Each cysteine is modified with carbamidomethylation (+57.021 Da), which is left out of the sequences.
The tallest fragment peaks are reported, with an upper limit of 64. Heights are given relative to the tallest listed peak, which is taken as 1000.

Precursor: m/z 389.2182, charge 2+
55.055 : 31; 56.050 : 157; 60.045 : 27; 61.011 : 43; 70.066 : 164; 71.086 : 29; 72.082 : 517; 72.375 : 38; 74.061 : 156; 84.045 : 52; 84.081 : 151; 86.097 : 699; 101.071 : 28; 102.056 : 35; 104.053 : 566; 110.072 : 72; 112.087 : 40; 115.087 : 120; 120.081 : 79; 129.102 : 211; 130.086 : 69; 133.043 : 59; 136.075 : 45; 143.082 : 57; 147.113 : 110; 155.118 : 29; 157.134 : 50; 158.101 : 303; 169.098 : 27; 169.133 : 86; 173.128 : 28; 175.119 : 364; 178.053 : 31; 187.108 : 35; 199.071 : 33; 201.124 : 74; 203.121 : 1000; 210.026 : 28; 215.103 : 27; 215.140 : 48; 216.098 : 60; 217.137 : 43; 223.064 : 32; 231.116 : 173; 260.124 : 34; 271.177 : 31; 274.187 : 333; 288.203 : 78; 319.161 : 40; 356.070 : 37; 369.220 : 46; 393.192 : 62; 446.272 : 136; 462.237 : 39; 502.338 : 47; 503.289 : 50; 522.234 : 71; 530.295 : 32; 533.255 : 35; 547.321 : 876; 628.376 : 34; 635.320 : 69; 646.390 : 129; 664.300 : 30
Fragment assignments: 175.12 y1 +R, 288.20 y2 +L, 446.27 y4 +GT, 547.32 y5 +T, 646.39 y6 +V, 231.12 b2 +MV, 271.18 y2-NH3, 530.30 y5-NH3, 628.38 y6-H2O, 203.12 a2, 173.13 internal-VT-CO, 201.12 internal-VT, 215.14 internal-TL, 260.12 internal-TGT, 72.08 immonium V, 74.06 immonium T, 86.10 immonium L/I, 104.05 immonium M, 112.09 immonium R-NH3
Peptide: MVTGTLR
Conf.: 98%
Mods: none | Monoisotopic mass: 776.4215 Da | Precursor error: +0.5 ppm | Matched intensity: 61% | Bonds covered: 5 of 6 | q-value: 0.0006 | Stretches of unproven order: G4-T5

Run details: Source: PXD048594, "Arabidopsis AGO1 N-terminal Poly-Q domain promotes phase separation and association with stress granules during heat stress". Derived from Arabidopsis thaliana. GFP-AGO1 was immunoprecipitated from Arabidopsis seedlings after 1 h heat stress at 37°C and its interacting proteins were identified by mass spectrometry. Enrichment was measured against Col-0 and GFP-only control IPs. GFP-trap magnetic IP from ground seedlings, on-bead trypsin digestion, nanoLC-MS/MS on Q Exactive Plus with EASY-nanoLC 1000; Mascot and Proline spectral counts. The sample: material: seedlings, GFP immunoprecipitate. The protease used was trypsin. The peptides were measured on Q Exactive Plus.